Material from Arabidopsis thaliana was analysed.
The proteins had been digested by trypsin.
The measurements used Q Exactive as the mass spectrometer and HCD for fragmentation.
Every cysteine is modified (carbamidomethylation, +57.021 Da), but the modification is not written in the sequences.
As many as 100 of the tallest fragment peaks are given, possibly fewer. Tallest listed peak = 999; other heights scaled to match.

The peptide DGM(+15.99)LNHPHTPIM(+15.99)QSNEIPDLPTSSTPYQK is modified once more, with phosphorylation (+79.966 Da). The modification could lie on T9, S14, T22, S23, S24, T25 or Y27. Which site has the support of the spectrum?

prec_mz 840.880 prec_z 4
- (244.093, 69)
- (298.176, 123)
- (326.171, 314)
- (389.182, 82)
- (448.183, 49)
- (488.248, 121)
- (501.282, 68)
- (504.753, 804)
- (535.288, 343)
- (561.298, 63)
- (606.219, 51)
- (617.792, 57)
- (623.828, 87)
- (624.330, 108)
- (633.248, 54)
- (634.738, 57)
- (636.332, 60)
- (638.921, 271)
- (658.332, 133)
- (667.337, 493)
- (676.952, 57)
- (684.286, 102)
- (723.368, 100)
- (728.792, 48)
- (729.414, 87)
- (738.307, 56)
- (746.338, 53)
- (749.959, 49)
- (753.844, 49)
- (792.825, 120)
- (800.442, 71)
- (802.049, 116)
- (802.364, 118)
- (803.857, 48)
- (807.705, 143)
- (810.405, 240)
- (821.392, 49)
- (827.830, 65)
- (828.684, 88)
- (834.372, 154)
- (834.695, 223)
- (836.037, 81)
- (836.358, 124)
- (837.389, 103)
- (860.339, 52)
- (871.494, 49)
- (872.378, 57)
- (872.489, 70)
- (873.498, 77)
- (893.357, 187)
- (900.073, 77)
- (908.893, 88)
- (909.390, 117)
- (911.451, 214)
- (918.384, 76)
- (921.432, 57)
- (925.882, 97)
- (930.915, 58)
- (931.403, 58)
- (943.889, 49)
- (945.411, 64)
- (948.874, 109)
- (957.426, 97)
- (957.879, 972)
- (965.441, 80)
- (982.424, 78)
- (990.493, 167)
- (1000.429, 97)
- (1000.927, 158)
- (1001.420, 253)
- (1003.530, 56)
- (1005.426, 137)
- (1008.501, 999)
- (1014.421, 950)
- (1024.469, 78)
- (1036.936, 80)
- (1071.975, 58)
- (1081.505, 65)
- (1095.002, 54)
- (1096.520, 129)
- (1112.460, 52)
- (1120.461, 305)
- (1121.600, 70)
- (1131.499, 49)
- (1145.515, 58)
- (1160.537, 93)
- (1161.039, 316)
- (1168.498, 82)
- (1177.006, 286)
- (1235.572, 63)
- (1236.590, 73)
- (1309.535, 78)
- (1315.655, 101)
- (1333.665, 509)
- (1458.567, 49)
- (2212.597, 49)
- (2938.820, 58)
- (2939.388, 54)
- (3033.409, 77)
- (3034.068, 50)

The site of modification is T9; the peptide is DGM(+15.99)LNHPHT(+79.97)PIM(+15.99)QSNEIPDLPTSSTPYQK. Putting the modification on T9 matches b12++ at 728.792, b13++ at 792.825 and b11 at 1309.535; putting it on S14 does not. The ions b16++ at 957.879, y9 at 1008.501 and b17++ at 1014.421 fit T9 and not T22. Looking at b16++ at 957.879, y9 at 1008.501 and b17++ at 1014.421, the match is with T9, not with S23.

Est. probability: 0.99
Annotation:
244.093	internal NE
326.171	internal IPD
389.182	internal PYQ
504.753	y9++
535.288	y4
561.298	y10++
636.332	y5
638.921	b16+++
658.332	y12-H2O++
667.337	y12++
684.286	b6
723.368	y6
728.792	b12++
792.825	b13++
810.405	y7
827.830	b14-NH3++
893.357	b15++
908.893	b16-H3PO4++
909.390	b16-H3PO4++ isotope
911.451	y8
918.384	b8
948.874	b16-H2O++
957.879	b16++
965.441	b17-H3PO4++
990.493	y9-H2O
1001.420	b9-H3PO4
1005.426	b17-H2O++
1008.501	y9
1014.421	b17++
1120.461	b19++
1121.600	y10
1168.498	b20-NH3++
1177.006	b20++
1309.535	b11
1315.655	y12-H2O
1333.665	y12